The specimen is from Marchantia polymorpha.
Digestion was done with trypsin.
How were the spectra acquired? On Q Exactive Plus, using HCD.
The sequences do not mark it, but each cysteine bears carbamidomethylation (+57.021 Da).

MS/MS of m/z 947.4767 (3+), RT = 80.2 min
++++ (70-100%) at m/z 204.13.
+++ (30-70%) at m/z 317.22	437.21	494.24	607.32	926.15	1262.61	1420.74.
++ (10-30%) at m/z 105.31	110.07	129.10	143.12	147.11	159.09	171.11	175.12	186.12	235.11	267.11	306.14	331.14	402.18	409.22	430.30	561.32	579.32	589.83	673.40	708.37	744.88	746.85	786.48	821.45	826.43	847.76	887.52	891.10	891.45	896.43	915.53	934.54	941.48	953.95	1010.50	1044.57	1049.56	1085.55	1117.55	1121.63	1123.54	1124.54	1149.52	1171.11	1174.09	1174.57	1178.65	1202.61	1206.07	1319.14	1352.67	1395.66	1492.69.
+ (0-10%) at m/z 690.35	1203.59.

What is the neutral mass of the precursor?
Result 2839.408 Da; calc: (m/z − 1.00728) × 3.

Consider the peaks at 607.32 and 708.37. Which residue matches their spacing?
The separation is 101.05, consistent with threonine (T) at residue mass 101.05.

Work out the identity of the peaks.
y1 147.11, y2 204.13, y3 317.22, y4 430.30, y7 786.48, y8 887.52, y10 1121.63, y10^2 561.32, y11 1178.65, y11^2 589.83, y13^2 744.88, y16^2 896.43, y17^2 953.95, y18^2 1010.50, y20^2 1117.55, y21^2 1174.09, y22^2 1202.61, y23^3 847.76, b2 171.11, b4 437.21, b5 494.24, b6 607.32, b7 708.37, b8 821.45, b9 934.54, b10 1049.56, b13 1352.67, b21^2 1149.52, b22^2 1206.07, b23^2 1262.61, b24^2 1319.14, y1-18 129.10, y2-18 186.12, b7-18 690.35, a2 143.12, a4 409.22, a6 579.32, precursor-64^3 926.15, precursor-18^3 941.48, int(EH) 267.11, imm H 110.07

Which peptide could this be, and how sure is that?
AVEHGITLLDTSDM[Oxidation]YGPHTNEILIGK
Certainty: 0.99
Competing matches: n/a